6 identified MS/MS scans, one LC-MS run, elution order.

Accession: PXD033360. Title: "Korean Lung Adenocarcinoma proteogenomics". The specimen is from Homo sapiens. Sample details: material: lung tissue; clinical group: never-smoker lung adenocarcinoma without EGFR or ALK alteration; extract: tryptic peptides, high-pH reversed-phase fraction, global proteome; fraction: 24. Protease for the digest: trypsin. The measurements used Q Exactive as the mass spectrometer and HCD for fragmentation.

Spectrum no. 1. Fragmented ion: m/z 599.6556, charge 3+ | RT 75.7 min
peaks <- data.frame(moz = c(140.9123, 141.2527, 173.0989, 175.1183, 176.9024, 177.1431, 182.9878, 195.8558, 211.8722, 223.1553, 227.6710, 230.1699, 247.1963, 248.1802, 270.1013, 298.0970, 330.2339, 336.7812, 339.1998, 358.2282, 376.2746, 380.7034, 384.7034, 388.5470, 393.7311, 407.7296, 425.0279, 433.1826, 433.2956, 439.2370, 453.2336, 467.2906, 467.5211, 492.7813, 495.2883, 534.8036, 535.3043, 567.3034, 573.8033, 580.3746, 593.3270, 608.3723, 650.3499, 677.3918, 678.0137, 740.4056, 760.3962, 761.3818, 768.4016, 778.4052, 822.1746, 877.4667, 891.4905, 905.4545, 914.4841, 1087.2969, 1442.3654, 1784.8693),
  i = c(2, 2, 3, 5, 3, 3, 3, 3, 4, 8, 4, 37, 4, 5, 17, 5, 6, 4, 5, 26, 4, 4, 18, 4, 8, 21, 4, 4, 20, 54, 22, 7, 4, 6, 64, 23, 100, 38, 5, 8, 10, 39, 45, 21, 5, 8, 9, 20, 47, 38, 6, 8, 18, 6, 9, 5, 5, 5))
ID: [TMT6plex]-QHIC[Carbamidomethyl]HIQGC[Carbamidomethyl]GK[TMT6plex] picked at isotope +1 [almost certain]
Ion assignments:
| m/z | ion |
|---|---|
| 230.1699 | tag ion |
| 270.1013 | C[Carbamidomethyl]H-CO internal |
| 298.0970 | C[Carbamidomethyl]H internal |
| 330.2339 | a1 |
| 358.2282 | b1 |
| 376.2746 | y1 |
| 384.7034 | b4 2+ |
| 433.2956 | y2 |
| 453.2336 | b5 2+ |
| 467.2906 | a2 |
| 495.2883 | b2 |
| 573.8033 | b7 2+ |
| 580.3746 | a3 |
| 593.3270 | y3 |
| 608.3723 | b3 |
| 650.3499 | y4 |
| 740.4056 | a4 |
| 761.3818 | y5-NH3 |
| 768.4016 | b4 |
| 778.4052 | y5 |
| 877.4667 | a5 |
| 891.4905 | y6 |
| 905.4545 | b5 |

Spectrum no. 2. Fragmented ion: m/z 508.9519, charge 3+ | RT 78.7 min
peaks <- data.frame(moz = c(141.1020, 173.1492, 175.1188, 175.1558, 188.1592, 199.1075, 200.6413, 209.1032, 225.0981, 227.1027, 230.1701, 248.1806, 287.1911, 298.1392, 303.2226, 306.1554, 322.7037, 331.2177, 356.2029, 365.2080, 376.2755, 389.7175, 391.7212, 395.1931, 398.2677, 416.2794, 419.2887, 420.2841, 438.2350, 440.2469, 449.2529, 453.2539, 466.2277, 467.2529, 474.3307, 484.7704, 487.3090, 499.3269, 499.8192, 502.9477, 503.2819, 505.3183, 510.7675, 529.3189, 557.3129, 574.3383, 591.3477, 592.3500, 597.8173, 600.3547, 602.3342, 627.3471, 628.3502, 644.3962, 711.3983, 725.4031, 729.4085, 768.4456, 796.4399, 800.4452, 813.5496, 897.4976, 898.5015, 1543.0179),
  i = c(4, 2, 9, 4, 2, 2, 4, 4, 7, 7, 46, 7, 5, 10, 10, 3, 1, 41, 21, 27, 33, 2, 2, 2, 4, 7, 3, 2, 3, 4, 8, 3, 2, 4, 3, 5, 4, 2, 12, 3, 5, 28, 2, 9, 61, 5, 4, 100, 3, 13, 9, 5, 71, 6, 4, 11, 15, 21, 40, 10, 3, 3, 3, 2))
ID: [TMT6plex]-TPEAPAHSEK[TMT6plex] [almost certain]
Ion assignments:
| m/z | ion |
|---|---|
| 199.1075 | PE-CO internal |
| 209.1032 | AH internal |
| 225.0981 | HS internal |
| 227.1027 | PE internal |
| 230.1701 | tag ion |
| 298.1392 | PEA internal |
| 303.2226 | a1 |
| 306.1554 | PAH internal |
| 331.2177 | b1 |
| 356.2029 | y4-H2O 2+ |
| 365.2080 | y4 2+ |
| 376.2755 | y1 |
| 391.7212 | y5-H2O 2+ |
| 395.1931 | PEAP internal |
| 440.2469 | y6-H2O 2+ |
| 449.2529 | y6 2+ |
| 466.2277 | PEAPA internal |
| 467.2529 | b7 2+ |
| 484.7704 | y7 2+ |
| 487.3090 | y2-H2O |
| 502.9477 | precursor-H2O 3+ |
| 503.2819 | precursor-NH3 3+ |
| 505.3183 | y2 |
| 510.7675 | b8 2+ |
| 529.3189 | a3 |
| 557.3129 | b3 |
| 574.3383 | y3-H2O |
| 592.3500 | y3 |
| 597.8173 | y9 2+ |
| 600.3547 | a4 |
| 628.3502 | b4 |
| 711.3983 | y4-H2O |
| 725.4031 | b5 |
| 729.4085 | y4 |
| 768.4456 | a6 |
| 796.4399 | b6 |
| 800.4452 | y5 |
| 897.4976 | y6 |
| 898.5015 | y6 isotope |

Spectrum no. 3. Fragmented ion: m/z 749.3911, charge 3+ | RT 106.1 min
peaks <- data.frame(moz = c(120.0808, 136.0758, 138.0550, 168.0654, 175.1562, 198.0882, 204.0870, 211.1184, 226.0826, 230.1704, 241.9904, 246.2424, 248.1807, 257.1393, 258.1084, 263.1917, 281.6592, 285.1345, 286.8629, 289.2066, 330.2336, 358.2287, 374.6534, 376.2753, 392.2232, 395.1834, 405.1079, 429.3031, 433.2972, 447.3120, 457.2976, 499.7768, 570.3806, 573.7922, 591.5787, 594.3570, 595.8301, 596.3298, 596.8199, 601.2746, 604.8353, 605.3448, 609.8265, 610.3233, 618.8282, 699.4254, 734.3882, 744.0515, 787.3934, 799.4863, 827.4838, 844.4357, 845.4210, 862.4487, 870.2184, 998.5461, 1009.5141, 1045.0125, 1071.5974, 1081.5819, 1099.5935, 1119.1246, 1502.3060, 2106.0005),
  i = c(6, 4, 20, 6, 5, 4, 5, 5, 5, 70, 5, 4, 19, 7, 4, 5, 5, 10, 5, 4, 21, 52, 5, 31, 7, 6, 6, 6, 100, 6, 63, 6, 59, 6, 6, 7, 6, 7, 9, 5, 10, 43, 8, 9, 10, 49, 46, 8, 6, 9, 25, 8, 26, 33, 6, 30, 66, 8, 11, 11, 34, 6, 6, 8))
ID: [TMT6plex]-QVIEQNGTHFQEGDGK[TMT6plex] picked at isotope +1 [almost certain]
Ion assignments:
| m/z | ion |
|---|---|
| 120.0808 | immonium F |
| 230.1704 | tag ion |
| 257.1393 | HF-CO internal |
| 258.1084 | EQ internal |
| 285.1345 | HF internal |
| 330.2336 | a1 |
| 358.2287 | b1 |
| 376.2753 | y1 |
| 429.3031 | a2 |
| 433.2972 | y2 |
| 457.2976 | b2 |
| 570.3806 | b3 |
| 573.7922 | y8 2+ |
| 605.3448 | y4 |
| 609.8265 | b9-H2O 2+ |
| 610.3233 | b9-NH3 2+ |
| 618.8282 | b9 2+ |
| 699.4254 | b4 |
| 734.3882 | y5 |
| 799.4863 | a5 |
| 827.4838 | b5 |
| 844.4357 | y6-H2O |
| 845.4210 | y6-NH3 |
| 862.4487 | y6 |
| 998.5461 | b7 |
| 1009.5141 | y7 |
| 1071.5974 | a8 |
| 1081.5819 | b8-H2O |
| 1099.5935 | b8 |

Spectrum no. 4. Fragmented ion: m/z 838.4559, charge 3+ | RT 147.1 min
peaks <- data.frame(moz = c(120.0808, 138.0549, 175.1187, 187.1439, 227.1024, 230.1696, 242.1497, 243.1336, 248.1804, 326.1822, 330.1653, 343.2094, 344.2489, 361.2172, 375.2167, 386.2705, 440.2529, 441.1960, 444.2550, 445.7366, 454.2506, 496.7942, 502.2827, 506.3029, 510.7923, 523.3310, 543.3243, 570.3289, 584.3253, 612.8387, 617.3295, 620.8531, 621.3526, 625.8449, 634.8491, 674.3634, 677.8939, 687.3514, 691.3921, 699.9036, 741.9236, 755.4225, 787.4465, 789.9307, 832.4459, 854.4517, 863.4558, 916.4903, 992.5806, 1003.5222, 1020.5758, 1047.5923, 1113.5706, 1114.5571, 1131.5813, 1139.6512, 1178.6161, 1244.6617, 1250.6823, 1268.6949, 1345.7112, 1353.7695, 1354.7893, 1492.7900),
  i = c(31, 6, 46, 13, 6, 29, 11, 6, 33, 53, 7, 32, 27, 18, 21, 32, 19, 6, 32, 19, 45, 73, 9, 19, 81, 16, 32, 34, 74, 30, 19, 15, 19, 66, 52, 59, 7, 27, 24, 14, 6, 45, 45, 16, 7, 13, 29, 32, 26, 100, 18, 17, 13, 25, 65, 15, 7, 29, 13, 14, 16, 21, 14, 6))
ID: [TMT6plex]-RHPETGLFTLQSELMVTPAR picked at isotope +1 [almost certain]
Ion assignments:
| m/z | ion |
|---|---|
| 120.0808 | immonium F |
| 175.1187 | y1 |
| 227.1024 | PE internal |
| 230.1696 | tag ion |
| 242.1497 | LQ internal |
| 243.1336 | EL internal |
| 326.1822 | y3-NH3 |
| 330.1653 | SEL internal |
| 343.2094 | y3 |
| 375.2167 | b4 2+ |
| 386.2705 | b1 |
| 444.2550 | y4 |
| 445.7366 | b6-NH3 2+ |
| 454.2506 | b6 2+ |
| 502.2827 | b7-NH3 2+ |
| 506.3029 | b2-NH3 |
| 510.7923 | b7 2+ |
| 523.3310 | b2 |
| 543.3243 | y5 |
| 584.3253 | b8 2+ |
| 625.8449 | b9-H2O 2+ |
| 634.8491 | b9 2+ |
| 674.3634 | y6 |
| 691.3921 | b10 2+ |
| 755.4225 | b11 2+ |
| 787.4465 | y7 |
| 789.9307 | b12-H2O 2+ |
| 832.4459 | precursor-NH3 3+ |
| 854.4517 | b13-H2O 2+ |
| 863.4558 | b13 2+ |
| 916.4903 | y8 |
| 992.5806 | a7 |
| 1003.5222 | y9 |
| 1020.5758 | b7 |
| 1113.5706 | y10-H2O |
| 1114.5571 | y10-NH3 |
| 1131.5813 | y10 |
| 1244.6617 | y11 |
| 1250.6823 | b9-H2O |
| 1268.6949 | b9 |
| 1345.7112 | y12 |
| 1492.7900 | y13 |

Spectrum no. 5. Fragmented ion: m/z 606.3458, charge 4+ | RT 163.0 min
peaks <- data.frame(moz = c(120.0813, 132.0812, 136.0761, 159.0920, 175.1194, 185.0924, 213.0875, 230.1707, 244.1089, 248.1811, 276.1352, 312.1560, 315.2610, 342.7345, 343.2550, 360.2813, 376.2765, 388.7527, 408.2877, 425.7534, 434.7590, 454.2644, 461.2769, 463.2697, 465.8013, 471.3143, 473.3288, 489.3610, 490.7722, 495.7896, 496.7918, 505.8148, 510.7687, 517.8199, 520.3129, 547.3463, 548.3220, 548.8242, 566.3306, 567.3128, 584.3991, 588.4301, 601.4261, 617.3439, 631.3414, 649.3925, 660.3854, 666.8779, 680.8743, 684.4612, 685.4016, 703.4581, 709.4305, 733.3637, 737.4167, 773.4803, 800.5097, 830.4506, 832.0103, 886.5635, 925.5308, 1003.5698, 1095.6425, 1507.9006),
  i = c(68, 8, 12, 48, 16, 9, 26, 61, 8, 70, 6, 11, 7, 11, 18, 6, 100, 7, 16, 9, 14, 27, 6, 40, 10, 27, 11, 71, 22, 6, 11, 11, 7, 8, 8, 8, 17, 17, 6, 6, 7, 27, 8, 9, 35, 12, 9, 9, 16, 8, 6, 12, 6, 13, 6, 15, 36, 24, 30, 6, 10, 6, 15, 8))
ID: [TMT6plex]-VYNREELQVIADLC[Carbamidomethyl]IK[TMT6plex] picked at isotope +1 [almost certain]
Ion assignments:
| m/z | ion |
|---|---|
| 136.0761 | immonium Y |
| 230.1707 | tag ion |
| 376.2765 | y1 |
| 489.3610 | y2 |
| 510.7687 | b6 2+ |
| 567.3128 | b7 2+ |
| 631.3414 | b8 2+ |
| 649.3925 | y3 |
| 680.8743 | b9 2+ |
| 737.4167 | b10 2+ |
| 830.4506 | b12 2+ |

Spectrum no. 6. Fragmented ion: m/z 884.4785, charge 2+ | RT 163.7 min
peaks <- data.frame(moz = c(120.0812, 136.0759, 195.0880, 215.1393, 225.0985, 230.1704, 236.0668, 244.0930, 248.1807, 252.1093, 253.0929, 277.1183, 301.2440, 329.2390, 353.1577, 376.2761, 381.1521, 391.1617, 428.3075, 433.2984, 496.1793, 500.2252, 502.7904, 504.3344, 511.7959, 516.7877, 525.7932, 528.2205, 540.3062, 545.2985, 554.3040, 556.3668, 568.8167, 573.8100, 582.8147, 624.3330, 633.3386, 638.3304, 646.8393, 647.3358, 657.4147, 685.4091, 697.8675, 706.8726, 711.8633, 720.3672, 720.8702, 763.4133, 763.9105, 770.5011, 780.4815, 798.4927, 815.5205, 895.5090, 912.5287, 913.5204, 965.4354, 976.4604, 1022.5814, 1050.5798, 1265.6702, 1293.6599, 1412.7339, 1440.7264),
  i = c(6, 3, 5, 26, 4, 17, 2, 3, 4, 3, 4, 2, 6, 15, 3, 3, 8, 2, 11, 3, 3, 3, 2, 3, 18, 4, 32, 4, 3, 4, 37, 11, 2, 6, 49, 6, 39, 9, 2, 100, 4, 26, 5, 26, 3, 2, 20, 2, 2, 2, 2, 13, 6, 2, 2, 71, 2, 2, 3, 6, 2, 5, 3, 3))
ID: [TMT6plex]-VVQELDHGGEFIPV [almost certain]
Ion assignments:
| m/z | ion |
|---|---|
| 120.0812 | immonium F |
| 195.0880 | HG internal |
| 215.1393 | y2 |
| 225.0985 | DH-CO internal |
| 230.1704 | tag ion |
| 244.0930 | GGE internal |
| 252.1093 | HGG internal |
| 253.0929 | DH internal |
| 277.1183 | EF internal |
| 301.2440 | a1 |
| 329.2390 | b1 |
| 381.1521 | HGGE internal |
| 391.1617 | GGEF internal |
| 428.3075 | b2 |
| 516.7877 | b7-H2O 2+ |
| 525.7932 | b7 2+ |
| 545.2985 | b8-H2O 2+ |
| 554.3040 | b8 2+ |
| 556.3668 | b3 |
| 573.8100 | b9-H2O 2+ |
| 582.8147 | b9 2+ |
| 638.3304 | b10-H2O 2+ |
| 647.3358 | b10 2+ |
| 657.4147 | a4 |
| 685.4091 | b4 |
| 711.8633 | b11-H2O 2+ |
| 720.3672 | y13 2+ |
| 720.8702 | b11 2+ |
| 770.5011 | a5 |
| 780.4815 | b5-H2O |
| 798.4927 | b5 |
| 895.5090 | b6-H2O |
| 913.5204 | b6 |
| 1022.5814 | a7 |
| 1050.5798 | b7 |
| 1265.6702 | a10 |
| 1293.6599 | b10 |
| 1412.7339 | a11 |
| 1440.7264 | b11 |